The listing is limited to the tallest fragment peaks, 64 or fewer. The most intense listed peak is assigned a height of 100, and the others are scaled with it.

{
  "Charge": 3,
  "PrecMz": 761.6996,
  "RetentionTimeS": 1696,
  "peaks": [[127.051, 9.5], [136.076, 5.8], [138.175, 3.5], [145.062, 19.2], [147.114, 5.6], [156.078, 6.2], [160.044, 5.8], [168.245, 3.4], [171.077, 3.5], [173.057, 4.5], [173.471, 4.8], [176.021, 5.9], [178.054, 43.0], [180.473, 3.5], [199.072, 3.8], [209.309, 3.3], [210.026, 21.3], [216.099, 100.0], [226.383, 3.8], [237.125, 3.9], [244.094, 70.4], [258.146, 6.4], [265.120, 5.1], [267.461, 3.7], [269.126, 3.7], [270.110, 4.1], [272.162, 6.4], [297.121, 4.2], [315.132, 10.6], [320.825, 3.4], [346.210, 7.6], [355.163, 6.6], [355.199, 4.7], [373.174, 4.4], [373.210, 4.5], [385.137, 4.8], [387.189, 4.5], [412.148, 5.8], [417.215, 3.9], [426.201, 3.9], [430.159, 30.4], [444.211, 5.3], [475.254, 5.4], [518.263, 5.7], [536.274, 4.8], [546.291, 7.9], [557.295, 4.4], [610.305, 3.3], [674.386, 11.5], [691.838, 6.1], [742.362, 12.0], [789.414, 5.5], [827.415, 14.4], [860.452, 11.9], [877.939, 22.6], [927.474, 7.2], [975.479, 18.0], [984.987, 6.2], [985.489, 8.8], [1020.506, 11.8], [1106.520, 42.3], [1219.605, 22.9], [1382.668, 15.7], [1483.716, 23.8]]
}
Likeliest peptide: [+57.0215]-DAADVTGITYIMDADKAEAQK 80%; or D[+57.0215]AADVTGITYIMDADKAEAQK 10%; or something else 10%
Localization is not certain.
Peak identities (first sequence): {"136.08": "immonium Y", "145.06": "a1", "147.11": "y1", "173.06": "b1", "216.10": "a2", "237.13": "int TY-CO", "244.09": "b2", "258.15": "y2-NH3", "265.12": "int TY", "272.16": "int TGI", "297.12": "b3-H2O", "315.13": "b3", "346.21": "y3", "373.17": "int DVTG", "373.21": "int TGIT", "387.19": "int ADVT", "412.15": "b4-H2O", "430.16": "b4", "444.21": "int DKAE", "475.25": "y4", "546.29": "y5", "610.31": "y11^2", "674.39": "y6", "691.84": "y12^2", "742.36": "y13^2", "789.41": "y7", "827.42": "y15^2", "860.45": "y8", "877.94": "y16^2", "927.47": "y17^2", "975.48": "y9", "984.99": "y18^2", "985.49": "y18^2+i", "1020.51": "y19^2", "1106.52": "y10", "1219.61": "y11", "1382.67": "y12", "1483.72": "y13"}

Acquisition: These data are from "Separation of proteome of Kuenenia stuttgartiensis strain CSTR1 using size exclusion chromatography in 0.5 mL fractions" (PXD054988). Organism(s): Candidatus Kuenenia stuttgartensis. Proteolysis: trypsin. Fragmentation by HCD; spectra measured on Orbitrap Fusion.